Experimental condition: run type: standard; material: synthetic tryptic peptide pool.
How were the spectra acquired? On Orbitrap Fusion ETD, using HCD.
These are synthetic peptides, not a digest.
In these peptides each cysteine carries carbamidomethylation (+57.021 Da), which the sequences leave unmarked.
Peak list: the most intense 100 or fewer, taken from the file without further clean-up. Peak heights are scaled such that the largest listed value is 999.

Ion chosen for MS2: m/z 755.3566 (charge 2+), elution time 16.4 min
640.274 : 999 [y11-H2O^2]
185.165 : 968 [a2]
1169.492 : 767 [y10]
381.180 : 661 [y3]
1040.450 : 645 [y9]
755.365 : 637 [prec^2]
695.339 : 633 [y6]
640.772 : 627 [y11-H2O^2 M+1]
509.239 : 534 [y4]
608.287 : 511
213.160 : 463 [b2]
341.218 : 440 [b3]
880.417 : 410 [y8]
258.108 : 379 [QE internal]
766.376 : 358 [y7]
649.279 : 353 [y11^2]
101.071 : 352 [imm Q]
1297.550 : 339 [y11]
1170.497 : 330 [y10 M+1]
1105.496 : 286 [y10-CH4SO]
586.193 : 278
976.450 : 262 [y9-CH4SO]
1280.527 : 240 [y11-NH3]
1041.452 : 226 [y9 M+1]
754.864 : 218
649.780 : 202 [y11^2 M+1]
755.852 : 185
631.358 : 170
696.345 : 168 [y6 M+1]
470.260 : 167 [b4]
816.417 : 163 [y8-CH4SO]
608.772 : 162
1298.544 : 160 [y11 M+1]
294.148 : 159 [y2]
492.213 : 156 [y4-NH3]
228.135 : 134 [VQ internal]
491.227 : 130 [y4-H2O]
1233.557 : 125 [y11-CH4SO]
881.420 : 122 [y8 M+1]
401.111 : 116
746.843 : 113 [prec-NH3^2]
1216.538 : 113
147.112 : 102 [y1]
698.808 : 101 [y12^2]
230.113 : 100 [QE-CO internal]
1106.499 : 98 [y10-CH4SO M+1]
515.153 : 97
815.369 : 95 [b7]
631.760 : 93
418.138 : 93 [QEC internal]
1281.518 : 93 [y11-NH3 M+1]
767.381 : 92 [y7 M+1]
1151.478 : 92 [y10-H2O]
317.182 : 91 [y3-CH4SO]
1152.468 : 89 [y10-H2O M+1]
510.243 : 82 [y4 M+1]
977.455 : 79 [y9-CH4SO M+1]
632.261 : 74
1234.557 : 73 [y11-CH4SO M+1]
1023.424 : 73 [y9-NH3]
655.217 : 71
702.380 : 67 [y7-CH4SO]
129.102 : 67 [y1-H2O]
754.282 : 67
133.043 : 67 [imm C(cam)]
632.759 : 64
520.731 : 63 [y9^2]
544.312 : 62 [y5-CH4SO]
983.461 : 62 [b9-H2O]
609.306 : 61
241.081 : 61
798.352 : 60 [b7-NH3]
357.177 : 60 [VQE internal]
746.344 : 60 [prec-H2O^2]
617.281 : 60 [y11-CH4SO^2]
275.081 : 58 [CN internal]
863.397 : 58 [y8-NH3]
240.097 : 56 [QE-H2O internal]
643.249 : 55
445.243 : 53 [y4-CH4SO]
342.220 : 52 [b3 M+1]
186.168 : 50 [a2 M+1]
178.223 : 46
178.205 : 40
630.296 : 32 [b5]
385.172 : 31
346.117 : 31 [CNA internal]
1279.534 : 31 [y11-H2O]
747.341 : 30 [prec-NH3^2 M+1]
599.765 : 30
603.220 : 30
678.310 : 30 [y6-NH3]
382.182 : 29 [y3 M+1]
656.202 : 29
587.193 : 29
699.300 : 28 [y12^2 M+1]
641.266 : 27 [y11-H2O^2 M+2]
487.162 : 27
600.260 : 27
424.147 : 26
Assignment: LVQECNASVQSM(ox)K [confident]
Monoisotopic mass: 1508.6963 Da
Matched intensity: 85%
Cleavages seen: 11 of 12
Specificity: one end was not made by the enzyme
Residues the ladder does not order: S8-V9